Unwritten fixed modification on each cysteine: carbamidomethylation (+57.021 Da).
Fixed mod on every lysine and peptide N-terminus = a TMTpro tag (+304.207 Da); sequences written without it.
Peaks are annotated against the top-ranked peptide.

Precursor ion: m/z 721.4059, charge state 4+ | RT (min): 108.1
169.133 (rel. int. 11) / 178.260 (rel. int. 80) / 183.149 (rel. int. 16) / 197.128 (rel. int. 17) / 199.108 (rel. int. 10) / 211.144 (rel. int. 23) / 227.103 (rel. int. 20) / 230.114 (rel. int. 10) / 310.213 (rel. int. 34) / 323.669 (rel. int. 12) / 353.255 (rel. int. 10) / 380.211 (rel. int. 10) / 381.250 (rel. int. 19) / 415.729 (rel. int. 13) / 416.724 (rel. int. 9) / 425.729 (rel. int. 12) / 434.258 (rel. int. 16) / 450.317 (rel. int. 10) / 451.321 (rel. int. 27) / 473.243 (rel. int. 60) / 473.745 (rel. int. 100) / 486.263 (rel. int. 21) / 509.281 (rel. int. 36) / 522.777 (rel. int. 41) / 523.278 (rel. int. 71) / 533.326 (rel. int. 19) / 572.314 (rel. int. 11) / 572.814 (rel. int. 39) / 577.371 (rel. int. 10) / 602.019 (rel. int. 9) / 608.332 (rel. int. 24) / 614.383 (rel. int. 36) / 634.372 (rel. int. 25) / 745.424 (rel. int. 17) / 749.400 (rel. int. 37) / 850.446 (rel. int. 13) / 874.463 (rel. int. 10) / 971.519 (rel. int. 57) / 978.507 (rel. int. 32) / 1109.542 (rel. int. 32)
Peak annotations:
451.321 y1
614.383 y2
745.424 y3
874.463 y4
971.519 y5
486.263 y5(2+)
434.258 b1
533.326 b2
634.372 b3
749.400 b4
850.446 b5
978.507 b6
1109.542 b7
310.213 internal PLV
381.250 internal PLVA
577.371 internal PLVAPV
Sequence: EVTDTQMPLVAPVILPEMYK
Match confidence: 99%
Formula: C119[13C]14H218N24[15N]4O37S2
Error: +4.0 ppm
Backbone bonds with an ion: 12 of 19
Protein match: Importin-9 (Ipo9, Q91YE6)
Precursor neutral mass: 2881.594 Da
Order not shown by the fragments: P8-L15

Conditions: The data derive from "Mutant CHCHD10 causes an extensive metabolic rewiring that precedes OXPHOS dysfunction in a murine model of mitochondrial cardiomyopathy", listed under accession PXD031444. The sample analysed here came from Mus musculus. Sample details: material: heart. Enzyme used for proteolysis: trypsin. The measurements used Orbitrap Fusion Lumos as the mass spectrometer and HCD for fragmentation.